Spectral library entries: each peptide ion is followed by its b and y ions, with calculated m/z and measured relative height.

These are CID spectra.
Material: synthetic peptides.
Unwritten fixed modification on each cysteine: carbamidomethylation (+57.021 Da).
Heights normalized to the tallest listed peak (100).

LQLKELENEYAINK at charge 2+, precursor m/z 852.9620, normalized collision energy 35
242.150 ... 9 "b2+"
261.156 ... 18 "y2+"
355.234 ... 18 "b3+"
374.240 ... 18 "y3+"
445.277 ... 24 "y4+"
483.329 ... 7 "b4+"
484.774 ... 6 "b8++"
549.295 ... 3 "b9++"
608.340 ... 36 "y5+"
612.372 ... 31 "b5+"
630.827 ... 3 "b10++"
666.346 ... 10 "b11++"
675.849 ... 36 "y11++"
722.888 ... 2 "b12++"
725.456 ... 27 "b6+"
732.391 ... 100 "y12++"
737.383 ... 16 "y6+"
779.909 ... 6 "b13++"
796.420 ... 9 "y13++"
854.498 ... 1 "b7+"
968.541 ... 8 "b8+"
980.468 ... 51 "y8+"
1093.552 ... 72 "y9+"
1097.584 ... 19 "b9+"
1222.595 ... 97 "y10+"
1260.647 ... 18 "b10+"
1331.684 ... 26 "b11+"
1350.690 ... 33 "y11+"
1444.768 ... 40 "b12+"
1463.774 ... 27 "y12+"
1558.811 ... 6 "b13+"

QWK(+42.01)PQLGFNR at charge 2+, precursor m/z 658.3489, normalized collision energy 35
289.162 ... 3 "y2+"
315.145 ... 4 "b2+"
416.227 ... 3 "y7++"
436.230 ... 3 "y3+"
485.251 ... 16 "b3+"
493.252 ... 18 "y4+"
501.280 ... 5 "y8++"
594.320 ... 2 "y9++"
606.336 ... 6 "y5+"
734.394 ... 1 "y6+"
823.446 ... 2 "b6+"
831.447 ... 100 "y7+"
1001.553 ... 8 "y8+"

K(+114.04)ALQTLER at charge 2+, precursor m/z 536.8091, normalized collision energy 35
175.119 ... 7 "y1+"
304.162 ... 13 "y2+"
314.182 ... 27 "b2+"
417.246 ... 14 "y3+"
427.266 ... 37 "b3+"
518.293 ... 43 "y4+"
555.325 ... 9 "b4+"
646.352 ... 51 "y5+"
656.373 ... 5 "b5+"
759.436 ... 100 "y6+"
769.457 ... 7 "b6+"
830.473 ... 18 "y7+"
898.499 ... 9 "b7+"

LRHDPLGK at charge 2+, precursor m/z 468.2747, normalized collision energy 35
204.134 ... 6 "y2+"
270.192 ... 3 "b2+"
317.218 ... 1 "y3+"
366.711 ... 1 "b6++"
395.222 ... 2 "b7++"
407.251 ... 1 "b3+"
414.271 ... 91 "y4+"
522.278 ... 100 "b4+"
666.357 ... 2 "y6+"
732.415 ... 8 "b6+"
789.437 ... 4 "b7+"

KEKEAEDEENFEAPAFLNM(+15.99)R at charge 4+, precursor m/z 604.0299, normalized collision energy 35
275.144 ... 1 "y4++"
322.154 ... 1 "y2+"
348.679 ... 5 "y5++"
432.723 ... 52 "y7++"
436.197 ... 15 "y3+"
468.242 ... 11 "y8++"
493.548 ... 4 "b12+++"
515.282 ... 1 "b4+"
517.227 ... 14 "b13+++"
532.763 ... 2 "y9++"
549.281 ... 17 "y4+"
573.257 ... 10 "b15+++"
586.320 ... 6 "b5+"
622.279 ... 9 "b16+++"
659.974 ... 13 "b17+++"
675.296 ... 9 "b11++"
696.350 ... 14 "y5+"
697.988 ... 7 "b18+++"
715.362 ... 2 "b6+"
719.325 ... 1 "y18+++"
727.840 ... 1 "y12++"
739.818 ... 33 "b12++"
747.000 ... 3 "b19+++"
762.339 ... 3 "y19+++"
767.387 ... 7 "y6+"
775.336 ... 100 "b13++"
859.381 ... 31 "b15++"
864.440 ... 14 "y7+"
932.915 ... 24 "b16++"
935.477 ... 2 "y8+"
989.457 ... 2 "b17++"

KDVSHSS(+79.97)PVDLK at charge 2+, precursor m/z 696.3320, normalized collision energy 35
244.129 ... 12 "b2+"
260.197 ... 73 "y2+"
327.664 ... 2 "b6++"
343.198 ... 10 "b3+"
369.675 ... 2 "y6++"
375.224 ... 20 "y3+"
413.191 ... 4 "y7++"
430.230 ... 8 "b4+"
474.292 ... 4 "y4+"
481.721 ... 4 "y8++"
525.237 ... 5 "y9++"
567.289 ... 51 "b5+"
571.345 ... 87 "y5+"
574.771 ... 35 "y10++"
623.279 ... 35 "b11++"
632.284 ... 43 "y11++"
654.321 ... 25 "b6+"
738.343 ... 10 "y6+"
821.319 ... 12 "b7+"
825.375 ... 18 "y7+"
918.372 ... 2 "b8+"
962.434 ... 13 "y8+"
1017.440 ... 29 "b9+"
1049.466 ... 15 "y9+"
1132.467 ... 100 "b10+"
1148.535 ... 17 "y10+"
1245.551 ... 18 "b11+"
1263.562 ... 5 "y11+"

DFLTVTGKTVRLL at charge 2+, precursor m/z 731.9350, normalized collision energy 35
245.186 ... 1 "y2+"
263.103 ... 12 "b2+"
376.187 ... 7 "b3+"
401.287 ... 7 "y3+"
431.737 ... 2 "b8++"
444.287 ... 7 "y8++"
477.234 ... 11 "b4+"
493.821 ... 8 "y9++"
500.355 ... 10 "y4+"
531.795 ... 2 "b10++"
544.345 ... 28 "y10++"
576.303 ... 5 "b5+"
600.887 ... 21 "y11++"
601.403 ... 52 "y5+"
609.846 ... 35 "b11++"
666.388 ... 12 "b12++"
674.422 ... 46 "y12++"
677.350 ... 7 "b6+"
786.520 ... 59 "y7+"
862.467 ... 2 "b8+"
887.567 ... 100 "y8+"
963.515 ... 4 "b9+"
986.636 ... 34 "y9+"
1062.583 ... 2 "b10+"
1087.683 ... 30 "y10+"
1200.767 ... 4 "y11+"
1218.684 ... 1 "b11+"

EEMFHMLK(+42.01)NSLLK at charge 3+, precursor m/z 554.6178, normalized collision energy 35
259.092 ... 2 "b2+"
260.197 ... 11 "y2+"
287.682 ... 2 "y5++"
373.281 ... 29 "y3+"
429.276 ... 9 "y7++"
459.696 ... 1 "b7++"
460.313 ... 10 "y4+"
494.797 ... 6 "y8++"
537.201 ... 32 "b4+"
544.749 ... 1 "b8++"
563.326 ... 56 "y9++"
574.356 ... 63 "y5+"
636.860 ... 100 "y10++"
645.286 ... 2 "b10++"
701.828 ... 2 "b11++"
702.381 ... 68 "y11++"
744.461 ... 49 "y6+"
758.370 ... 2 "b12++"
766.902 ... 1 "y12++"
857.545 ... 3 "y7+"
918.385 ... 9 "b7+"

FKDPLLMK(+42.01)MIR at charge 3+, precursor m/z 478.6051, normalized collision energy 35
175.119 ... 13 "y1+"
210.125 ... 2 "y3++"
276.171 ... 8 "b2+"
288.203 ... 36 "y2+"
295.178 ... 19 "y4++"
301.171 ... 6 "b5++"
357.713 ... 65 "b6++"
360.698 ... 100 "y5++"
391.198 ... 5 "b3+"
417.240 ... 90 "y6++"
419.243 ... 62 "y3+"
423.233 ... 54 "b7++"
488.250 ... 3 "b4+"
508.286 ... 77 "b8++"
522.309 ... 8 "y8++"
573.806 ... 49 "b9++"
579.822 ... 23 "y9++"
589.349 ... 79 "y4+"
601.334 ... 65 "b5+"
630.348 ... 21 "b10++"
643.870 ... 4 "y10++"
714.419 ... 52 "b6+"
720.390 ... 92 "y5+"
833.474 ... 16 "y6+"
845.459 ... 6 "b7+"
1015.565 ... 2 "b8+"